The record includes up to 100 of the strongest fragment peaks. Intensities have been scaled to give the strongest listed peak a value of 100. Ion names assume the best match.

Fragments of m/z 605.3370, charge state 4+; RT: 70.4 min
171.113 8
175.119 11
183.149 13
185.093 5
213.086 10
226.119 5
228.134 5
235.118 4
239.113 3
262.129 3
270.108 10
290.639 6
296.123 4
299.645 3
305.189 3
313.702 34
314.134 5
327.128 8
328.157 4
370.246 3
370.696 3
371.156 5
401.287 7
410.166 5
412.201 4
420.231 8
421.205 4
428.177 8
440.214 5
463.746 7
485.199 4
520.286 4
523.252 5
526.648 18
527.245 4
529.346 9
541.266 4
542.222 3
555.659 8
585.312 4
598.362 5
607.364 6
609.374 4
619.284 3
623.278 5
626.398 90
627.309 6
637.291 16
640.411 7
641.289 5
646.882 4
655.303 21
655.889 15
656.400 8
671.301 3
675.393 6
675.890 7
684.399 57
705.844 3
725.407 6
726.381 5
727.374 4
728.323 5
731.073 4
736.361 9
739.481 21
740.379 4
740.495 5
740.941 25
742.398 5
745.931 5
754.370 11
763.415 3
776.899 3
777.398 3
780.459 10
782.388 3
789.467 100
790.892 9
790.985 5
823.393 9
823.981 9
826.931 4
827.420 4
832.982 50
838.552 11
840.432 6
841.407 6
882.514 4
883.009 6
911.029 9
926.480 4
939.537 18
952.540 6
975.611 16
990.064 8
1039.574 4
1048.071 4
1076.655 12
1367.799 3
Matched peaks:
* 175.119 = y1 +R
* 401.287 = y3 +LL
* 529.346 = y4 +Q
* 626.398 = y5 +P
* 313.702 = y5^2
* 739.481 = y6 +L
* 370.246 = y6^2
* 838.552 = y7 +V
* 975.611 = y8 +H
* 1076.655 = y9 +T
* 607.364 = y10^2 +H
* 655.889 = y11^2 +P
* 1367.799 = y12 +G
* 684.399 = y12^2
* 740.941 = y13^2 +I
* 789.467 = y14^2 +P
* 526.648 = y14^3
* 832.982 = y15^2 +S
* 555.659 = y15^3
* 882.514 = y16^2 +V
* 911.029 = y17^2 +G
* 939.537 = y18^2 +G
* 990.064 = y19^2 +T
* 731.073 = y21^3 +PD
* 171.113 = b2 +IG
* 228.134 = b3 +G
* 440.214 = b5 +PD
* 541.266 = b6 +T
* 655.303 = b8 +GG
* 754.370 = b9 +V
* 841.407 = b10 +S
* 790.892 = b17^2
* 840.432 = b18^2 +V
* 609.374 = y5-NH3
* 305.189 = y5-NH3^2
* 598.362 = y10-H2O^2
* 646.882 = y11-H2O^2
* 675.393 = y12-H2O^2
* 675.890 = y12-NH3^2
* 780.459 = y14-H2O^2
* 823.981 = y15-H2O^2
* 523.252 = b6-H2O
* 637.291 = b8-H2O
* 736.361 = b9-H2O
* 823.393 = b10-H2O
* 627.309 = a8
* 726.381 = a9
* 185.093 = internal-SP
* 213.086 = internal-PD
* 226.119 = internal-PQ
* 235.118 = internal-PH
* 239.113 = internal-HT
* 270.108 = internal-GPD
* 296.123 = internal-PDT-H2O
* 314.134 = internal-PDT
* 327.128 = internal-GGPD
* 371.156 = internal-GPDT
* 428.177 = internal-PDTGG
* 527.245 = internal-PDTGGV
* 883.009 = y16^2 13C
Plausible peptides:
* IGGPDTGGVSPIGPHTHVLPQLLR (0.99)
Precursor error: +0.4 ppm
Share of listed intensity explained: 81%
Bonds covered: 20 of 23
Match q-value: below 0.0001
Protein: Uncharacterized protein (Pden_1366, A1B1S3)
Taxon: Paracoccus denitrificans
Measured neutral mass: 2417.319 Da

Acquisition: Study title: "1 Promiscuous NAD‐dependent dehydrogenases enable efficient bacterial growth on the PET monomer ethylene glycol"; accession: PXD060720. The material is from Paracoccus denitrificans SD1. Conditions of this sample: material: cells. Digestion protease: trypsin. Which instrument and fragmentation? Orbitrap Exploris 480 and HCD.